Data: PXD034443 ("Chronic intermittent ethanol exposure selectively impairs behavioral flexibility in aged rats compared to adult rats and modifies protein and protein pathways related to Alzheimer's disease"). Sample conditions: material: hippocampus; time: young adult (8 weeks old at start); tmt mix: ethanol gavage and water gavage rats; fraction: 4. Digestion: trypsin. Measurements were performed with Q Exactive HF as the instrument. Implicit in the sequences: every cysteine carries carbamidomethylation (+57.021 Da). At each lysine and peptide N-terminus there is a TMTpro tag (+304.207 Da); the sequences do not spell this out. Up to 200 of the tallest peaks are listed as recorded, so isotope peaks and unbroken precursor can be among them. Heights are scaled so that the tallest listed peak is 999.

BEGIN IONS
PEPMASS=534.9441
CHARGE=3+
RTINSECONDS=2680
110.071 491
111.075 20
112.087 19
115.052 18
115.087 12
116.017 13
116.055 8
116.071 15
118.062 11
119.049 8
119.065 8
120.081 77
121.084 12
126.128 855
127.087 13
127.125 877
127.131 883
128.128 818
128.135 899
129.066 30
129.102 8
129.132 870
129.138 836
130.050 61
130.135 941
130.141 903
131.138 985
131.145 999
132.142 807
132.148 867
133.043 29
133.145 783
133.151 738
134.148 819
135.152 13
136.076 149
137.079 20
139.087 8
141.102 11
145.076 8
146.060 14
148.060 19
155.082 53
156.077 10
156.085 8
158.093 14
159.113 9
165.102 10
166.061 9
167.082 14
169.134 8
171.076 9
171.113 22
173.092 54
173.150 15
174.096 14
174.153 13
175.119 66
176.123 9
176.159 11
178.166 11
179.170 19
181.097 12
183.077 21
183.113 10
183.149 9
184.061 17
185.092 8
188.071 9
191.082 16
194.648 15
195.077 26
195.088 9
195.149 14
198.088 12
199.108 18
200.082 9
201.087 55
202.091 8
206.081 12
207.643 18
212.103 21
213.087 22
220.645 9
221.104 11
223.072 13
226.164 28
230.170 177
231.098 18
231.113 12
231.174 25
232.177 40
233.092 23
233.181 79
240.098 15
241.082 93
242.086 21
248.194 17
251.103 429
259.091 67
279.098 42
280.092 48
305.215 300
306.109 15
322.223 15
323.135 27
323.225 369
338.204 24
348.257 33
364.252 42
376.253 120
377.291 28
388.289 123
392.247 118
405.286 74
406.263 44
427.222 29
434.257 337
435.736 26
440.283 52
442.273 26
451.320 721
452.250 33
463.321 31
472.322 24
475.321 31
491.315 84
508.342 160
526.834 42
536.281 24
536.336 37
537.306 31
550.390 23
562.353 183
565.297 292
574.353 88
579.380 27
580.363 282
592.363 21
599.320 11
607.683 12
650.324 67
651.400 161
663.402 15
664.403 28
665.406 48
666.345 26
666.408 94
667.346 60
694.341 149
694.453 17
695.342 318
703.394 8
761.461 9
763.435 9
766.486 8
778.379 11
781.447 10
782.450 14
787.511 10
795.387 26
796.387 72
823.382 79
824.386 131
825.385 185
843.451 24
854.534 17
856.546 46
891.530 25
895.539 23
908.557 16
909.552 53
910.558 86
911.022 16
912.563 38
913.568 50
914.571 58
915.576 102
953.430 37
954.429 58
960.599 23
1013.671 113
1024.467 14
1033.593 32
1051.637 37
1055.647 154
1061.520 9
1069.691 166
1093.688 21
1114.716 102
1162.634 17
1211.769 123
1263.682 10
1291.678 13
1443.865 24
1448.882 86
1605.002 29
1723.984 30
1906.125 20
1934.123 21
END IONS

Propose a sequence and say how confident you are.
EMEEEAEK
Probability correct: 99%
Alternative assignments: none in contention

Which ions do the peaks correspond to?
reporter = 126.13, reporter = 127.13, reporter = 127.13, reporter = 128.13, reporter = 128.14, reporter = 129.13, reporter = 129.14, reporter = 130.14, reporter = 130.14, reporter = 131.14, reporter = 131.15, reporter = 132.14, reporter = 132.15, reporter = 133.15, reporter = 133.15, reporter = 134.15, reporter = 135.15, y1++ = 226.16, whole tag = 305.22, a1 = 406.26, b1 = 434.26, y1 = 451.32, a2 = 537.31, y2-H2O = 562.35, b2 = 565.30, y2 = 580.36, y3 = 651.40, a3 = 666.35, b3 = 694.34, a4 = 795.39, b4 = 823.38